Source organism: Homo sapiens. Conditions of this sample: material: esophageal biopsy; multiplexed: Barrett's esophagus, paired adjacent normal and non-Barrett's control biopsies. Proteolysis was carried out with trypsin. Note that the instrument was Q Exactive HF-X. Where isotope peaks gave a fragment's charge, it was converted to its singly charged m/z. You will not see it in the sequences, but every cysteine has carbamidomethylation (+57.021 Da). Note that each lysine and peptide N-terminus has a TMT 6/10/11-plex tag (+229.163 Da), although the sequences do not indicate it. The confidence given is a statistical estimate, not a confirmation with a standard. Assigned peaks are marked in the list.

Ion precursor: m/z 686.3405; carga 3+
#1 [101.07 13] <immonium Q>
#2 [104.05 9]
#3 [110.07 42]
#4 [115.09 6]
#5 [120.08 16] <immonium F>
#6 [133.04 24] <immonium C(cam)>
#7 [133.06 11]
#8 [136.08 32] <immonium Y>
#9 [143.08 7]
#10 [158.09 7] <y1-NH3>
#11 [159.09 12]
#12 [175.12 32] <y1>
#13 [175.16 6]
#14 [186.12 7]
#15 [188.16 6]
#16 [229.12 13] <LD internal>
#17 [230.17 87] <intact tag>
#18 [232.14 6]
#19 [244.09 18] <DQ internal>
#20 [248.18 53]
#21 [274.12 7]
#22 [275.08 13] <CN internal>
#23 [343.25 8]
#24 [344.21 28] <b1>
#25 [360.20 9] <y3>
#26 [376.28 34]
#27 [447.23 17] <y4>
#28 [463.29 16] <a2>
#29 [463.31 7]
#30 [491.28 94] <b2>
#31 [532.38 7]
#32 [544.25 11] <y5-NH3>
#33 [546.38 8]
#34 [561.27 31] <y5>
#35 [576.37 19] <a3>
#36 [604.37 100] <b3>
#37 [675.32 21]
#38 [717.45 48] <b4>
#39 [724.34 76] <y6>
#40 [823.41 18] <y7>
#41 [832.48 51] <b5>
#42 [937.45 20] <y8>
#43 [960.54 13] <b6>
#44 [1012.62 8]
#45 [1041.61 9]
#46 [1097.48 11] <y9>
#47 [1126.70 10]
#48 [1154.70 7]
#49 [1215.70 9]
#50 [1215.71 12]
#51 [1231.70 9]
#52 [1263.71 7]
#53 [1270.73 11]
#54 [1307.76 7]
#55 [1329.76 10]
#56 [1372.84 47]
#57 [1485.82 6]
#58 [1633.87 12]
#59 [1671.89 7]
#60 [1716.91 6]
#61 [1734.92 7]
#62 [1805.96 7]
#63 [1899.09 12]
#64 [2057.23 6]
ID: NFILDQCNVYNSGQR, very high
Monoisotopic mass: 2055.9999 Da | Bond coverage: 13 of 14 | Source protein: Heterogeneous nuclear ribonucleoprotein U-like protein 2 (HNRNPUL2, Q1KMD3) | Location: 532-546 | Protein's organism: Homo sapiens | Residues the ladder does not order: G13-Q14